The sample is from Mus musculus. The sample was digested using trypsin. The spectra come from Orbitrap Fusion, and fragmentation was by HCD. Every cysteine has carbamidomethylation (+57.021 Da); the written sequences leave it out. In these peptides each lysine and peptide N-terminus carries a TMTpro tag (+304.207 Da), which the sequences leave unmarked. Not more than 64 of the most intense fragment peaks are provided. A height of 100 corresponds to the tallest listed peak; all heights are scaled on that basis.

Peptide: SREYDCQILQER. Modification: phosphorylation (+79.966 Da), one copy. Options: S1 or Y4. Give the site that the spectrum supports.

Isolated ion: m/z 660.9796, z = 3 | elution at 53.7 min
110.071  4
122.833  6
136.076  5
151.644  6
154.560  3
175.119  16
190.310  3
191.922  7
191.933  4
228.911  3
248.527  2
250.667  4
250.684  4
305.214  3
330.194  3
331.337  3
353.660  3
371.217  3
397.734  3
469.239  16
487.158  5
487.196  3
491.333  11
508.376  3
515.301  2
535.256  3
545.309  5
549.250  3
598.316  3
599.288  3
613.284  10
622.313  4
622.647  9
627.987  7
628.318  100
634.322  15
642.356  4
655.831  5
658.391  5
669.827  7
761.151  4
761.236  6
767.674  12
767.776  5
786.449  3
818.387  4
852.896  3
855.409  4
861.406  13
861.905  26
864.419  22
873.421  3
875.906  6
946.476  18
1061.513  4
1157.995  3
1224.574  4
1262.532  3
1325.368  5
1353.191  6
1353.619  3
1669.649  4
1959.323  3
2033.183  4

The modification is placed on S1, which gives S[Phospho]REYDCQILQER. Ion evidence (y9+ at 1224.574 and y10+ at 1353.619) fits S1, not Y4.

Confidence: high
Labelled peaks: 175.119 (y1+), 545.309 (y4+), 658.391 (y5+), 786.449 (y6+), 946.476 (y7+), 1061.513 (y8+), 1224.574 (y9+), 1353.619 (y10+), 628.318 (b2+), 330.194 (b3-H3PO4++), 469.239 (b5-H3PO4++), 549.250 (b6-H3PO4++), 613.284 (b7-H3PO4++), 669.827 (b8-H3PO4++), 136.076 (Imm-Y), 305.214 (cleaved tag)